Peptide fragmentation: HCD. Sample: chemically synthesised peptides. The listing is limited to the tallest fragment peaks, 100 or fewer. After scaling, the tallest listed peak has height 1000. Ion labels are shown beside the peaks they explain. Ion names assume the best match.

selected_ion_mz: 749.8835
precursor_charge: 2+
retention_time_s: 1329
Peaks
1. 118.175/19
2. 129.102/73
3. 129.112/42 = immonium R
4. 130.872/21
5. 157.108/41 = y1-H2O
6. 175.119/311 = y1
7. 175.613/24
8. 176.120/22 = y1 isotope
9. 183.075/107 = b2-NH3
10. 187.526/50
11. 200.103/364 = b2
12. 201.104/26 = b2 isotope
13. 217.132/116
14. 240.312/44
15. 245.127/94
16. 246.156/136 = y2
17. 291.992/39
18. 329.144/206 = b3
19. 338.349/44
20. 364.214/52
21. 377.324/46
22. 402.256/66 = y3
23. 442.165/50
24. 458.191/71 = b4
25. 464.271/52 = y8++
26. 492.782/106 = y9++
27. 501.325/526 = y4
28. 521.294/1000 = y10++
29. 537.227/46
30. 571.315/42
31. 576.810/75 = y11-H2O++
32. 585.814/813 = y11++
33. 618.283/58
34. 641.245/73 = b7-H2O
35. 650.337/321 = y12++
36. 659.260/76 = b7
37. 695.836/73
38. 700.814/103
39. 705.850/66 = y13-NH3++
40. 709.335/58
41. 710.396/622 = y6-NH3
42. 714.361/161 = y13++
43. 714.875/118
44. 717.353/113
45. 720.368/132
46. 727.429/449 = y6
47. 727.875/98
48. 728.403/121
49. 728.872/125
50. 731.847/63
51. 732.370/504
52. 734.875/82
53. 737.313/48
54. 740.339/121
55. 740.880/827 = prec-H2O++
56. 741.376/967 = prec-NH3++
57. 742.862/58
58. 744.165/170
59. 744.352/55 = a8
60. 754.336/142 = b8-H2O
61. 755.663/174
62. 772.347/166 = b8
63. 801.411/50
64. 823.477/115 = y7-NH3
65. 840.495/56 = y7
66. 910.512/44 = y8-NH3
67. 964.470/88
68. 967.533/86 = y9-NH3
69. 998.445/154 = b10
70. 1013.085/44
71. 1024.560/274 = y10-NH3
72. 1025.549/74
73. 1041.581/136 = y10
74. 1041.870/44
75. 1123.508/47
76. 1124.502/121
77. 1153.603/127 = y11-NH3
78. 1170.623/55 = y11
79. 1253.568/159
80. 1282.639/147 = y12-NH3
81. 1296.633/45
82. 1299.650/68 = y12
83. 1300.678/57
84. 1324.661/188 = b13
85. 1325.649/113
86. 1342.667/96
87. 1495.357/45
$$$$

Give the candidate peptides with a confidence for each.
#1 AQEEGGSLPEVRAR (99%)

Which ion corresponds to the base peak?
The peak at m/z 521.294 belongs to y10++, i.e. the last 10 residues (GGSLPEVRAR), charge 2+.